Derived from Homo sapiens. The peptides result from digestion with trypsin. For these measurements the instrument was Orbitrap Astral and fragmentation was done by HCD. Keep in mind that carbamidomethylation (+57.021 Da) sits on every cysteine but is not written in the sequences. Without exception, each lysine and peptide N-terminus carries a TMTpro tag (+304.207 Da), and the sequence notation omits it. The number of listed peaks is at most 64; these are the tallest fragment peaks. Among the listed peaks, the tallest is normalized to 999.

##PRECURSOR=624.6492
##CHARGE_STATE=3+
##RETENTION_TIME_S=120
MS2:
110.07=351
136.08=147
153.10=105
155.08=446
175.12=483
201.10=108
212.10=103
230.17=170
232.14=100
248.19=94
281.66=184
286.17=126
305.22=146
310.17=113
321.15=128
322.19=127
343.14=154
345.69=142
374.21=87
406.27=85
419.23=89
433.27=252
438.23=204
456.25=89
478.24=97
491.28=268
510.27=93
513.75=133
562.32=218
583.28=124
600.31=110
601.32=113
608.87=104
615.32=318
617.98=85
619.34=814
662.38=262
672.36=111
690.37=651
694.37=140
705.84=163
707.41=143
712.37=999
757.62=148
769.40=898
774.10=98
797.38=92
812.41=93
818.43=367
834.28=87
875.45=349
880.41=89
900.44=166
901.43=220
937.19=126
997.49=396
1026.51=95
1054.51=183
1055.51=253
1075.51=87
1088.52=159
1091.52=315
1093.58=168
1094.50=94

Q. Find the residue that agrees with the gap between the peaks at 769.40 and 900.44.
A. A difference of 131.04 is observed; it matches methionine (M), residue mass 131.04.

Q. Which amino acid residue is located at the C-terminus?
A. Arginine [R].

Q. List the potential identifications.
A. GEAGAQGPMGPSGPAGAR
How sure: very strong

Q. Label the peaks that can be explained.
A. [(155.08, "internal-GP"), (175.12, "y1"), (305.22, "whole tag"), (343.14, "internal-GPMG"), (374.21, "y4"), (491.28, "b2"), (562.32, "b3"), (583.28, "y13-NH3 2+"), (601.32, "b4-H2O"), (615.32, "y7"), (619.34, "b4"), (662.38, "a5"), (672.36, "b5-H2O"), (690.37, "b5"), (694.37, "y8-H2O"), (712.37, "y8"), (769.40, "y9"), (818.43, "b6"), (875.45, "b7"), (900.44, "y10"), (997.49, "y11"), (1054.51, "y12")]

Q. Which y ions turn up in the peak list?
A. y1, y4, y7, y8, y9, y10, y11 and y12.

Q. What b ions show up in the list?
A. b2, b3, b4, b5, b6 and b7.

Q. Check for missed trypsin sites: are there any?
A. None.

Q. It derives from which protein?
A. Collagen alpha-1(II) chain (COL2A1, P02458), residues 1089 to 1106.